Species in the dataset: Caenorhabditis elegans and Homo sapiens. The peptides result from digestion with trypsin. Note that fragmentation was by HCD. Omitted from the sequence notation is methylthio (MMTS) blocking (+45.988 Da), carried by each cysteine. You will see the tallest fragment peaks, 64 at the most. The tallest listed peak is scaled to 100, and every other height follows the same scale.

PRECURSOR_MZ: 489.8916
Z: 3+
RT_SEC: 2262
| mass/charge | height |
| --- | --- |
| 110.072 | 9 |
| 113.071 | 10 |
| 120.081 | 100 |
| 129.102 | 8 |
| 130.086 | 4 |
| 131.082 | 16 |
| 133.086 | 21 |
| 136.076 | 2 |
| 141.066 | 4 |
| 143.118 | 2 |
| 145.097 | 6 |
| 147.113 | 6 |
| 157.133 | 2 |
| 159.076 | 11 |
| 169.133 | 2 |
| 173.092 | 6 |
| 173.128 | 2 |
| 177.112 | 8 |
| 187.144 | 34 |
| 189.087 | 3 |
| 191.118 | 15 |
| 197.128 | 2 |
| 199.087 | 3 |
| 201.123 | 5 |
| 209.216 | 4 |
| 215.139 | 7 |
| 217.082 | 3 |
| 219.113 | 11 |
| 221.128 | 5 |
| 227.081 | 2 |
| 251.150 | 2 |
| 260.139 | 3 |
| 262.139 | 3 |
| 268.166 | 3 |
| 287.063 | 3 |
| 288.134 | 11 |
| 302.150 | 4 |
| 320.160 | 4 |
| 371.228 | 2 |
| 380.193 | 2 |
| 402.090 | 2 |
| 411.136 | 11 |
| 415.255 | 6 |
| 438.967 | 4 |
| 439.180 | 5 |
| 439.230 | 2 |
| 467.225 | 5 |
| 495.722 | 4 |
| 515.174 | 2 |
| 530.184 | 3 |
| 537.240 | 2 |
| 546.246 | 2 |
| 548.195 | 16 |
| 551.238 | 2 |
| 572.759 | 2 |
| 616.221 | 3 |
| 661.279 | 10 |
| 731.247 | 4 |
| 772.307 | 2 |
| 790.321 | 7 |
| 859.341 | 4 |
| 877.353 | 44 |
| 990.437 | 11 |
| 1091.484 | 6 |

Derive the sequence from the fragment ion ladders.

Precursor m/z = 489.8916, charge = 3+, neutral mass = 1466.653 Da.

From the C-terminus, the y series, with water plus one proton (19.018) as its origin:
y1 147.113: +128.095 = K
y2 262.139: +115.026 = D
y3 411.136: +148.997 = C(+45.99)
y4 548.195: +137.059 = H
y5 661.279: +113.084 = L/I
y6 790.321: +129.042 = E
y7 877.353: +87.032 = S
y8 990.437: +113.084 = L/I
y9 1091.484: +101.047 = T
Gap between the last y ion and the whole peptide (MH+): 376.18 = an unread stretch

Reading, N- to C-terminus: (376.18 Da)TLSELHCDK (unresolved stretches are given as masses). L stands for leucine or isoleucine, which have the same mass.

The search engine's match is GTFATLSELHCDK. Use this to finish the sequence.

The gap of 376.18 is GTFA, calculated 376.175.
Calculated mass 1466.653 Da; observed 1466.653 Da.

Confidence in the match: near certain, 99%
Matched peaks:
| m/z | ion |
|---|---|
| 120.081 | imm F |
| 877.353 | y7 |
| 187.144 | internal-TL-CO |
| 131.082 | a2 |
| 548.195 | y4 |
| 191.118 | internal-FA-CO |
| 219.113 | internal-FA |
| 288.134 | b3-H2O |
| 990.437 | y8 |
| 411.136 | y3 |
| 159.076 | b2 |
| 661.279 | y5 |
| 110.072 | imm H |
| 129.102 | y1-H2O |
| 790.321 | y6 |
| 215.139 | internal-TL |
| 173.092 | internal-AT |
| 1091.484 | y9 |
| 145.097 | internal-AT-CO |
| 147.113 | y1 |
| 467.225 | internal-SELH |
| 201.123 | internal-LS |
| 439.180 | y7++ |
| 130.086 | y1-NH3 |
| 495.722 | y8++ |
| 320.160 | internal-TFA |
| 302.150 | internal-TFA-H2O |
| 859.341 | y7-H2O |
| 141.066 | b2-H2O |
| 217.082 | internal-SE |
| 287.063 | internal-HC |
| 262.139 | y2 |
| 530.184 | y4-H2O |
| 189.087 | internal-SE-CO |
| 402.090 | internal-HCD |
| 251.150 | internal-LH |
| 572.759 | y10-H2O++ |
| 197.128 | internal-TL-H2O |
| 515.174 | internal-LHCD |
| 173.128 | internal-LS-CO |
| 772.307 | y6-H2O |
| 537.240 | y9-H2O++ |
| 380.193 | internal-ELH |
| 546.246 | y9++ |